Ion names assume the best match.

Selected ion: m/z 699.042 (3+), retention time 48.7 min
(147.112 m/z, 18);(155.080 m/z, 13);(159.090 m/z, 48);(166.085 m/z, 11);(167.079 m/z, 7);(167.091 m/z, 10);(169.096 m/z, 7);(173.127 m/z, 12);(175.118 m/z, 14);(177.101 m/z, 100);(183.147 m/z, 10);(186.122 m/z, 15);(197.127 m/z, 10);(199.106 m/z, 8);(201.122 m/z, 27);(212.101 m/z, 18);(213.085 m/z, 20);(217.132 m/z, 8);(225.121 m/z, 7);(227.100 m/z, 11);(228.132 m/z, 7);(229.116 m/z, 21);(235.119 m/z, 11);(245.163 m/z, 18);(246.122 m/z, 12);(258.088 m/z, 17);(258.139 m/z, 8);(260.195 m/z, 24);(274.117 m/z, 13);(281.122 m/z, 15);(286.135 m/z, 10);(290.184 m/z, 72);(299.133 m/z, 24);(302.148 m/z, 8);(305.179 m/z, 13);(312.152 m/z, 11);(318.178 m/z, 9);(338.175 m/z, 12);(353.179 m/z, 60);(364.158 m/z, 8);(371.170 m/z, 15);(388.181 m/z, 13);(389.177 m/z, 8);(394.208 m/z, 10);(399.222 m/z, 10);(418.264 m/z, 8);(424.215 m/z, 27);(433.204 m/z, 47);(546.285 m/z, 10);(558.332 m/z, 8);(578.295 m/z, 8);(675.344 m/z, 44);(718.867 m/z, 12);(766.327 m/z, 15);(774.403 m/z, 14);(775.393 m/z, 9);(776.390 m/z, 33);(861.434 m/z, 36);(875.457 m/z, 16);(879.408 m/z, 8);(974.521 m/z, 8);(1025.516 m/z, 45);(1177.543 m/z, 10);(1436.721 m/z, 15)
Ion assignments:
mz,ion
147.11,y1 +K
260.20,y2 +I
1025.52,y9
1436.72,y13
718.87,y13++
318.18,b2 +(+57.02)-FI
433.20,b3 +D
546.29,b4 +L
177.10,a1
290.18,a2
281.12,internal PNS-H2O
299.13,internal PNS
364.16,internal PHE
Rank 1: (+57.02)-FIDLIPNSLPHEVTSDIK, low
Measured neutral mass: 2094.104 Da

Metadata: Recorded for this sample: genotype: wild type. Proteins were digested with trypsin. Fragmentation was done with HCD.